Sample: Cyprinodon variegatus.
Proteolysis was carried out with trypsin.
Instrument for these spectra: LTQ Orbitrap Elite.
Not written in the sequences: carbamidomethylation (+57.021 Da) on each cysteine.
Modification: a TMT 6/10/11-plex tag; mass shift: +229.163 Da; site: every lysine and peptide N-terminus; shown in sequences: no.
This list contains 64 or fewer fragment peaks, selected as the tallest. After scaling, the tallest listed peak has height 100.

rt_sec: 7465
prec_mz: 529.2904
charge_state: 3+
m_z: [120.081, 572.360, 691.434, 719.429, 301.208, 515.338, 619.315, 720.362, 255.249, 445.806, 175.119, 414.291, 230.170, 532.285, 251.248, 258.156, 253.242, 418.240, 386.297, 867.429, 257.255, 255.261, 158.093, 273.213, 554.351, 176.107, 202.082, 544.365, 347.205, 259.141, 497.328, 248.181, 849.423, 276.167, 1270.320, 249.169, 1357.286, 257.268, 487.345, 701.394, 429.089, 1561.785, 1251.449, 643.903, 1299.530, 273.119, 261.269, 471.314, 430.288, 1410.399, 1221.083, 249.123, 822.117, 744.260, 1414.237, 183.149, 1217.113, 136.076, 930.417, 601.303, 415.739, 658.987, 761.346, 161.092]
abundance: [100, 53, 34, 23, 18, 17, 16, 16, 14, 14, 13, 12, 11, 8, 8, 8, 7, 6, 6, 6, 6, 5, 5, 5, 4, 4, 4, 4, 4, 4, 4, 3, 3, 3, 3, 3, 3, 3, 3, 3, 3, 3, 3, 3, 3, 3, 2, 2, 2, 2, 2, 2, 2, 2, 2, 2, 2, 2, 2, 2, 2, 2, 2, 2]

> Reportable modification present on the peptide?
No.

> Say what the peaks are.
120.081 imm F; 572.360 b4; 691.434 a5; 719.429 b5; 301.208 b1; 515.338 b3; 619.315 y6; 720.362 y7; 175.119 y1; 414.291 b2; 230.170 whole tag; 532.285 y5; 258.156 y2-H2O; 418.240 y4; 386.297 a2; 867.429 y8; 158.093 y1-NH3; 273.213 a1; 554.351 b4-H2O; 202.082 int(SN); 544.365 a4; 347.205 y3; 259.141 y2-NH3; 497.328 b3-H2O; 849.423 y8-H2O; 276.167 y2; 487.345 a3; 273.119 int(SNA); 249.123 int(FT); 601.303 y6-H2O

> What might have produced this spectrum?
* ALTGFFTSNAATR	99%

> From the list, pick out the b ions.
b1, b2, b3, b4 and b5.

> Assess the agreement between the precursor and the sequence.
With a calculated m/z of 529.2894, the error comes to +1.9 ppm.